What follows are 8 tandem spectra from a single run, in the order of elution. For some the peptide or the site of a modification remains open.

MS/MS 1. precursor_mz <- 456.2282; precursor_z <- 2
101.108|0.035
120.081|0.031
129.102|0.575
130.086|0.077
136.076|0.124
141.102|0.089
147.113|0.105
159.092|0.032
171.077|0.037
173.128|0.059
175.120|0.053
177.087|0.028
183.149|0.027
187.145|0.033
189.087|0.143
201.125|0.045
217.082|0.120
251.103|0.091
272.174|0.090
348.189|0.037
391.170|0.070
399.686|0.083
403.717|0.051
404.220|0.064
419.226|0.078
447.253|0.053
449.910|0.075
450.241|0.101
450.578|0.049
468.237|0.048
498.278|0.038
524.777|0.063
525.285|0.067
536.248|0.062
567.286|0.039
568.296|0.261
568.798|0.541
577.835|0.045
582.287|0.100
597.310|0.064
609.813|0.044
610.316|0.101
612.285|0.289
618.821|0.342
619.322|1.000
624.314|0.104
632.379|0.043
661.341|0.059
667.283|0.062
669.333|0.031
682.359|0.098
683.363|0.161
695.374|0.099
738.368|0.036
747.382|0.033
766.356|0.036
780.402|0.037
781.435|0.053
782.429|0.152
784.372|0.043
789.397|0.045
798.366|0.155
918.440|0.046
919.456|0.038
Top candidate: no peptide assigned

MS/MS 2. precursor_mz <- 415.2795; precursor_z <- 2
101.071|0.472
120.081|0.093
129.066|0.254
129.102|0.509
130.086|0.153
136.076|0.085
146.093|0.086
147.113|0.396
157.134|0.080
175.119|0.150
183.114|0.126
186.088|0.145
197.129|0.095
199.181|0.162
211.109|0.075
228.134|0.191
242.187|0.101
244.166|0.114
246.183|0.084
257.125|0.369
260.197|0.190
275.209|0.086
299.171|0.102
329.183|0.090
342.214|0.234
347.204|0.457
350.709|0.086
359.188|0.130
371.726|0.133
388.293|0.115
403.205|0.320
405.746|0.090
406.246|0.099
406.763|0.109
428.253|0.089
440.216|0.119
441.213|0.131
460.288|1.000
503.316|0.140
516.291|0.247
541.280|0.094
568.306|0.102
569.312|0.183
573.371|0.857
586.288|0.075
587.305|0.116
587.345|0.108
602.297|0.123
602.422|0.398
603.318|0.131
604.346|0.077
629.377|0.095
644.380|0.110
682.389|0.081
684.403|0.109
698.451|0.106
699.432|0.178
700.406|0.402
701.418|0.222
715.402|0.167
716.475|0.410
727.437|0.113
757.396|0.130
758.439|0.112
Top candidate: LNTILKK (confidence 45%) or INTILKK (confidence 45%)
Fragment matches, assuming the first: y1-H2O (129.102) | y1-NH3 (130.086) | y1 (147.113) | b2-NH3 (211.109) | b2 (228.134) | y2 (275.209) | b3 (329.183) | y3 (388.293) | p-NH3^2 (406.763) | y5 (602.422) | y6-H2O (698.451) | y6-NH3 (699.432) | y6 (716.475)
Probably mixed in: AGQIITAR (2+, m/z 415.25): b2 (129.066) | y1 (175.119) | b3 (257.125) | y3 (347.204) | y4 (460.288) | y5 (573.371)

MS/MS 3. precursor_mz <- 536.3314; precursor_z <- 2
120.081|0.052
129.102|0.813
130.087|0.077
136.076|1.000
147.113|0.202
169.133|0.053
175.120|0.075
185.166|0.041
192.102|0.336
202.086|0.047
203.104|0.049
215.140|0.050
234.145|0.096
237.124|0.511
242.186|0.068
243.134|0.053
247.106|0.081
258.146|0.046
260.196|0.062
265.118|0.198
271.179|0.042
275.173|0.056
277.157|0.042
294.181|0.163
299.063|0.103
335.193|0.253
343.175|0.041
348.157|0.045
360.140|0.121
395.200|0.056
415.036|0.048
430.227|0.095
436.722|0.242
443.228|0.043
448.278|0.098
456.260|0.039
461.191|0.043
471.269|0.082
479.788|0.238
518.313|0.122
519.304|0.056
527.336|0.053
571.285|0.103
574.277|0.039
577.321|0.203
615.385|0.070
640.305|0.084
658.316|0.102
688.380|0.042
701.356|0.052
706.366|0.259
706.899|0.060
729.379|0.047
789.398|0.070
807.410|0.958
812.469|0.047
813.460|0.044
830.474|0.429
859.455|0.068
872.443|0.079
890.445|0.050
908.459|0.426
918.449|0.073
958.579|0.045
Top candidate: IKTNNLLQK (confidence 80%)
Fragment matches: y1-H2O (129.102) | y1-NH3 (130.087) | y1 (147.113) | b2 (242.186) | y2-NH3 (258.146) | y2 (275.173) | b5-H2O^2 (277.157) | y8-NH3^2 (471.269) | y8^2 (479.788) | y5 (615.385) | y7-H2O (812.469) | y7 (830.474) | y8 (958.579)
Probably mixed in: YTTEEITSK (2+, m/z 536.27): y2 (234.145) | b2 (265.118) | y3 (335.193) | y4 (448.278) | y5 (577.321) | y6 (706.366) | y7 (807.410) | y8 (908.459)

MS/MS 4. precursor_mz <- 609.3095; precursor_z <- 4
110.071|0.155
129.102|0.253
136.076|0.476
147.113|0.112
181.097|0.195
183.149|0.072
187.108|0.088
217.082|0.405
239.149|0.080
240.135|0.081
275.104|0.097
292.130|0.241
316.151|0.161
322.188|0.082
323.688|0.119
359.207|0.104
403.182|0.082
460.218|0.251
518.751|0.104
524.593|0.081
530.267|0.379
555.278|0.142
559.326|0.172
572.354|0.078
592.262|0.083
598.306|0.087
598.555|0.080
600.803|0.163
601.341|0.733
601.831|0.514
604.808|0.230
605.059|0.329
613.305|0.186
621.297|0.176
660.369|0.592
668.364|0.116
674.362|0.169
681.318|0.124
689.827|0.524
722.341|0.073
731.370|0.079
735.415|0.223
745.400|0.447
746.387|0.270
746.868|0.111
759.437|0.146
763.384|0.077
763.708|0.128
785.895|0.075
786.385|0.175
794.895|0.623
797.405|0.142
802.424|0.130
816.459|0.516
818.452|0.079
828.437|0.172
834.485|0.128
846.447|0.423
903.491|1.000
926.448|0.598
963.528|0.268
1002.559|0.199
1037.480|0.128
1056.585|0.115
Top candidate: unassigned

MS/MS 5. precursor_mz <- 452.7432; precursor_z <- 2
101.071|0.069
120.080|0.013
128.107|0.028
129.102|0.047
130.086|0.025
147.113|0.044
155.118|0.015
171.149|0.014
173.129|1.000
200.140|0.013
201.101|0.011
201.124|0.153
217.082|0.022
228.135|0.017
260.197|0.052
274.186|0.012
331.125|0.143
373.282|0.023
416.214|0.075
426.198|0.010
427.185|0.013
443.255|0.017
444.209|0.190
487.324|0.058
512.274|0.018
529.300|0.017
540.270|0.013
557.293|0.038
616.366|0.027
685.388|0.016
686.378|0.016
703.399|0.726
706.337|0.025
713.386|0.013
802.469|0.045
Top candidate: EGSGSNIIK (confidence 90%)
Monoisotopic mass: 903.4662 Da
Organism: Cellulophaga lytica
Fragment matches: y1-H2O (129.102) | y1-NH3 (130.086) | y1 (147.113) | y2 (260.197) | b4 (331.125) | y3 (373.282) | y4 (487.324)

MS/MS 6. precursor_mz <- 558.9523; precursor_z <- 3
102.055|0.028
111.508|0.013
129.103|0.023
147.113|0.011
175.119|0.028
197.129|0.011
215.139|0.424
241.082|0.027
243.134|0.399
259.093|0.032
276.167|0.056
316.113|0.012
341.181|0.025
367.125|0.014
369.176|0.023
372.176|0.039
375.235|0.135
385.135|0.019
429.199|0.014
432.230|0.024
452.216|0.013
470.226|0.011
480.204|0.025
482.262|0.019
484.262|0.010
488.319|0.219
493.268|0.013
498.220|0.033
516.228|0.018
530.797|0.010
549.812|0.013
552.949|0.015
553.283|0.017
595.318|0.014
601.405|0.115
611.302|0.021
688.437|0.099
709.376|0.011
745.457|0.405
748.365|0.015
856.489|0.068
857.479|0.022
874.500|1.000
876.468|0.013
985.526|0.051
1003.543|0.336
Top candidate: QEDLEALKNTTPGMK (confidence 90%)
Monoisotopic mass: 1673.8294 Da
Organism: Cellulophaga lytica
Fragment matches: immonium E (102.055) | y1-H2O (129.103) | y1 (147.113) | b2-NH3 (241.082) | y4 (432.230) | y10^2 (530.797) | p-H2O^3 (552.949) | p-NH3^3 (553.283) | y11^2 (595.318) | y13^2 (709.376) | y7 (748.365) | y8 (876.468)
Probably mixed in: IEEGSIIVTR (2+, m/z 558.82): y1 (175.119) | b2 (243.134) | y2 (276.167) | b3 (372.176) | y3 (375.235) | b4 (429.199) | y4 (488.319) | y5 (601.405) | y6 (688.437) | y7 (745.457) | y8 (874.500) | y9 (1003.543)

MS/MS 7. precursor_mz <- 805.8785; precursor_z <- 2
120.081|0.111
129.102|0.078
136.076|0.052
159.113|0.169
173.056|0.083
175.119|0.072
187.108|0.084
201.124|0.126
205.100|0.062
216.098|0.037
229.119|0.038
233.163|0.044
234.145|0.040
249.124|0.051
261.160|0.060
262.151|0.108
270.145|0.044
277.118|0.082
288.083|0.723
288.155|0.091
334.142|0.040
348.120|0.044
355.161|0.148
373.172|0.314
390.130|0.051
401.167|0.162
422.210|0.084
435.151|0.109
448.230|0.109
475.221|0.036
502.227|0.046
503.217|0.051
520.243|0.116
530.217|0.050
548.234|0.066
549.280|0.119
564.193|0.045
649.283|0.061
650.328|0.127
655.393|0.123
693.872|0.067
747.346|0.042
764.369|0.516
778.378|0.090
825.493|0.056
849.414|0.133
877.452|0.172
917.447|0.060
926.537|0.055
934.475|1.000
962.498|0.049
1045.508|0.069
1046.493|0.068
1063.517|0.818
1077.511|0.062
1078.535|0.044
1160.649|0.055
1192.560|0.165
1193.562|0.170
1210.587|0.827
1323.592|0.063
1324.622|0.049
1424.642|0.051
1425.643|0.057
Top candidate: GDDIFEGINTTWSR (confidence 99%)
Monoisotopic mass: 1609.7372 Da
Organism: Cellulophaga lytica
Fragment matches: immonium F (120.081) | b2 (173.056) | y1 (175.119) | internal-DI-CO (201.124) | internal-NT (216.098) | internal-DI (229.119) | internal-IF-CO (233.163) | internal-FE-CO (249.124) | internal-IF (261.160) | y2 (262.151) | internal-FE (277.118) | b3 (288.083) | internal-FEG (334.142) | a4 (373.172) | b4 (401.167) | y3 (448.230) | a5 (520.243) | b5 (548.234) | y4 (549.280) | y5 (650.328) | y6-NH3 (747.346) | y6 (764.369) | y7 (877.452) | y8-NH3 (917.447) | y8 (934.475) | y9-H2O (1045.508) | y9-NH3 (1046.493) | y9 (1063.517) | y10-NH3 (1193.562) | y10 (1210.587)

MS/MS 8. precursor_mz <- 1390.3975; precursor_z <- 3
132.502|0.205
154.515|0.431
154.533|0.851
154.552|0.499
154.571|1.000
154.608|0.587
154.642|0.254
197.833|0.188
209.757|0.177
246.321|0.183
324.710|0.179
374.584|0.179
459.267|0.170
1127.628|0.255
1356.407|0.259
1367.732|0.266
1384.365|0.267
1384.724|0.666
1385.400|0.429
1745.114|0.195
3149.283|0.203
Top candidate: no peptide assigned

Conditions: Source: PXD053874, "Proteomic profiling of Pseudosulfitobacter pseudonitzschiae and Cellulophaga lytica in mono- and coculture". The study covers Cellulophaga lytica and Pseudosulfitobacter pseudonitzschiae. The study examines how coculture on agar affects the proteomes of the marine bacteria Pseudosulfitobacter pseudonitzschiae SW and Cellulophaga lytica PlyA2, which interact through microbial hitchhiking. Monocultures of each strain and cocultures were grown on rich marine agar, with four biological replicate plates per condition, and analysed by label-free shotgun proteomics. Recorded for this sample: material: cells from agar colonies; medium: RMAR agar (1.2% agar). The proteins had been digested by trypsin. Acquisition details: instrument Orbitrap Exploris 480, fragmentation HCD.